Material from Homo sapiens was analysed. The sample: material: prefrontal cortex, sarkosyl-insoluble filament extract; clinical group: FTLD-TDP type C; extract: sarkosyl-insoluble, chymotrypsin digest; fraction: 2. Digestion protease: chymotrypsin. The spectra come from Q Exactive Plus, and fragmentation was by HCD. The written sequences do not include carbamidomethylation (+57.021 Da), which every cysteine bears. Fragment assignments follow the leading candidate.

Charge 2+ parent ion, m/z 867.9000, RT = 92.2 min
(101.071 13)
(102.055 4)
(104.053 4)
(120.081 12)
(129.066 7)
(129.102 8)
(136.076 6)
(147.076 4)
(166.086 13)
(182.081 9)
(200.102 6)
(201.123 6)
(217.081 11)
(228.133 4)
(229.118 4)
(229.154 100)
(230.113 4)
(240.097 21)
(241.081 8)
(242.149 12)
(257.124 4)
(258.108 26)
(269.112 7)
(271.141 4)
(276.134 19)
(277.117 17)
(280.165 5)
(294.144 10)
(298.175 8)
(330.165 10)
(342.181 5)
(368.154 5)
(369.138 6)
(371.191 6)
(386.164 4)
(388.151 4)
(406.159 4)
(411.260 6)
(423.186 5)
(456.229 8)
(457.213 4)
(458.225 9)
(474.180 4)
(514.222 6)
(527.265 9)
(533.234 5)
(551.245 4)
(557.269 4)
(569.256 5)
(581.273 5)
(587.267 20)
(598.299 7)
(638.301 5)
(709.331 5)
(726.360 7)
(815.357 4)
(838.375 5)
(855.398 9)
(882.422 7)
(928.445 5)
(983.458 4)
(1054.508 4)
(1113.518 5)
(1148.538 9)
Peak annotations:
166.086	y1
294.144	y2
423.186	y3
551.245	y4
1148.538	y10
217.081	b2
330.165	b3
458.225	b4
587.267	b5
815.357	b7
928.445	b8
1113.518	b10
276.134	y2-H2O
277.117	y2-NH3
406.159	y3-NH3
533.234	y4-H2O
569.256	b5-H2O
257.124	int(NAA)
271.141	int(AAQ)
342.181	int(PML)
368.154	int(QEQ-H2O)
371.191	int(IQE)
386.164	int(QEQ)
456.229	int(PMLN)
527.265	int(PMLNA)
598.299	int(PMLNAA)
101.071	Imm-Q
102.055	Imm-E
104.053	Imm-M
120.081	Imm-F
First choice: TDIQEPMLNAAQEQF (confident, 99%)
Modifications: none
Backbone bonds with an ion: 11 of 14
Source protein: Ubiquilin-2 (UBQLN2, Q9UHD9)
Residues: 273-287
Residues the ladder does not order: T1-D2, P6-M7, N9-A10